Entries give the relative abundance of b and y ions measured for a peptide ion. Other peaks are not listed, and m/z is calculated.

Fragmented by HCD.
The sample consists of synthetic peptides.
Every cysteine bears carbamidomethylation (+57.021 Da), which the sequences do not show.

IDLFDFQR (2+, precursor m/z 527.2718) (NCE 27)
175.119  5 <y1>; 229.118  61 <b2>; 303.178  4 <y2>; 342.202  24 <b3>;
356.674  2 <y5++>; 413.216  12 <y6++>; 450.246  25 <y3>; 489.271  2 <b4>;
565.273  82 <y4>; 604.298  2 <b5>; 712.341  100 <y5>; 825.425  82 <y6>;
940.452  65 <y7>

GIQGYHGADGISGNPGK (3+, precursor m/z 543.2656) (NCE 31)
147.113  29 <y1>; 171.113  26 <b2>; 204.134  6 <y2>; 280.145  6 <y6++>;
299.171  6 <b3>; 301.187  77 <y3>; 415.230  6 <y4>; 472.251  19 <y5>;
555.270  39 <y12++>; 559.283  100 <y6>; 636.802  6 <y13++>; 656.315  10 <b6>;
665.313  68 <y14++>; 672.367  6 <y7>; 729.342  48 <y15++>; 844.416  10 <y9>;
899.401  10 <b9>; 915.453  6 <y10>; 956.422  29 <b10>; 972.474  29 <y11>;
1109.533  6 <y12>

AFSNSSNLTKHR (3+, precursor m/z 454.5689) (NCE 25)
175.119  2 <y1>; 219.113  10 <b2>; 306.145  1 <b3>; 312.178  3 <y2>;
428.243  2 <y7++>; 440.273  1 <y3>; 471.759  7 <y8++>; 528.781  10 <y9++>;
541.320  2 <y4>; 572.297  100 <y10++>; 645.831  7 <y11++>

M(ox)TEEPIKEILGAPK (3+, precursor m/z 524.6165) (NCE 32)
147.113  8 <y1>; 243.158  8 <y5++>; 244.166  98 <y2>; 249.090  17 <b2>;
299.700  1 <y6++>; 315.203  8 <y3>; 372.224  58 <y4>; 378.133  5 <b3>;
428.269  23 <y8++>; 484.811  4 <y9++>; 485.308  54 <y5>; 487.729  3 <b8++>;
507.176  9 <b4>; 533.337  100 <y10++>; 597.858  19 <y11++>; 598.392  23 <y6>;
604.228  3 <b5>; 662.380  41 <y12++>; 712.903  22 <y13++>; 717.312  3 <b6>;
727.435  30 <y7>; 855.530  18 <y8>; 968.614  3 <y9>; 974.450  3 <b8>;
1065.667  8 <y10>; 1087.534  1 <b9>

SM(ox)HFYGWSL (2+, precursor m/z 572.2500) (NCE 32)
110.071  10 <Imm-H>; 132.102  62 <y1>; 219.134  100 <y2>; 235.075  2 <b2>;
372.134  25 <b3>; 463.187  4 <b7++>; 506.703  2 <b8++>; 519.202  31 <b4>;
682.265  23 <b5>; 739.287  33 <b6>; 925.366  17 <b7>; 1012.398  7 <b8>